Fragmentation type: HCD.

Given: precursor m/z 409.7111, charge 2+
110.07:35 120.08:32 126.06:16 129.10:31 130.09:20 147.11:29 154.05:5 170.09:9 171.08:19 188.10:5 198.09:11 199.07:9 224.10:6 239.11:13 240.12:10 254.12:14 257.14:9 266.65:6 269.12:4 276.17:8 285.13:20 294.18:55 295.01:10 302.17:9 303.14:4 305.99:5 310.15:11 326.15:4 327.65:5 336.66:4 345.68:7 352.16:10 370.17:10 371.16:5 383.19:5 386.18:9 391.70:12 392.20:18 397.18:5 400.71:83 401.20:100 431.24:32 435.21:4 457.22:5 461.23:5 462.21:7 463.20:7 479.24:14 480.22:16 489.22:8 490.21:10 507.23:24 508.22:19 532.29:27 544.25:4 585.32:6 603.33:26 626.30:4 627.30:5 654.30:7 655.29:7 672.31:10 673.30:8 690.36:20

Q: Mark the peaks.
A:
110.07 → imm(H)
120.08 → imm(F)
129.10 → y_1-H2O
130.09 → y_1-NH3
147.11 → y_1
188.10 → a_2
198.09 → b_2-H2O
199.07 → b_2-NH3
239.11 → internal TH
254.12 → b_5-H2O²⁺
257.14 → internal HF-CO
266.65 → y_4²⁺
269.12 → b_3-H2O
276.17 → y_2-H2O
285.13 → internal HF
294.18 → y_2
302.17 → y_5²⁺
310.15 → internal ATH
327.65 → b_6-H2O²⁺
336.66 → b_6²⁺
345.68 → y_6²⁺
370.17 → b_4-H2O
371.16 → b_4-NH3
386.18 → internal THF
397.18 → internal SATH
400.71 → p-H2O²⁺
401.20 → p-NH3²⁺
431.24 → y_3
457.22 → internal ATHF
507.23 → b_5-H2O
508.22 → b_5-NH3
532.29 → y_4
585.32 → y_5-H2O
603.33 → y_5
654.30 → b_6-H2O
672.31 → b_6
690.36 → y_6

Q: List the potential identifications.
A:
1. QSATHFK: secure

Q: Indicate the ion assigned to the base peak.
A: m/z 401.20 is p-NH3²⁺: the whole peptide after loss of ammonia.